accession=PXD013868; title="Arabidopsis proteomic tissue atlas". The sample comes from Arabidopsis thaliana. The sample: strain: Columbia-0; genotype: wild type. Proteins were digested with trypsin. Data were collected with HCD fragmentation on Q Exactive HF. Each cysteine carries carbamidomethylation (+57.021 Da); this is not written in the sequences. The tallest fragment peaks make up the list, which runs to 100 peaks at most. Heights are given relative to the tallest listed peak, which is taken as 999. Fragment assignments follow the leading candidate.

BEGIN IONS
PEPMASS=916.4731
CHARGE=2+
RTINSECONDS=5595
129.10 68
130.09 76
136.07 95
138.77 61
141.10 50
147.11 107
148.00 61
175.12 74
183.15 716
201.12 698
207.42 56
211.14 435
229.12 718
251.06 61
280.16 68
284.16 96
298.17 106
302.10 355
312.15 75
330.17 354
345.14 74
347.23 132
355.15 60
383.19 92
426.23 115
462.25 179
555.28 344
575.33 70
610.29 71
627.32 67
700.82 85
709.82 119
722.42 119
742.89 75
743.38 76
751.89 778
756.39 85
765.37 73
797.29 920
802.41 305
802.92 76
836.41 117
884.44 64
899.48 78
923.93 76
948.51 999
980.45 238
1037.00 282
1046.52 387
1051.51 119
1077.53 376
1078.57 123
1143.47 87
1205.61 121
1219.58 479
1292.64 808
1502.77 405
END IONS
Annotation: [(129.10, "y1-18"), (130.09, "y1-17"), (147.11, "y1"), (183.15, "internal-PI-28"), (201.12, "a2"), (211.14, "internal-PI"), (229.12, "b2"), (298.17, "internal-PIS"), (312.15, "b3-18"), (330.17, "b3"), (345.14, "internal-SQE"), (347.23, "y3"), (426.23, "internal-PISQ"), (462.25, "y4"), (555.28, "internal-PISQE"), (575.33, "y5"), (722.42, "y6"), (742.89, "y13-18^2+"), (743.38, "y13-17^2+"), (751.89, "y13^2+"), (802.41, "y14^2+"), (884.44, "b8"), (948.51, "y8"), (1077.53, "y9"), (1205.61, "y10"), (1292.64, "y11"), (1502.77, "y13")]
Leading candidate: DLTPISQEPEFIDSIK
Confidence: 99%
Theoretical neutral mass: 1830.9251 Da; Precursor mass error: +3.6 ppm; Explained intensity: 65%; Measured neutral mass: 1830.932 Da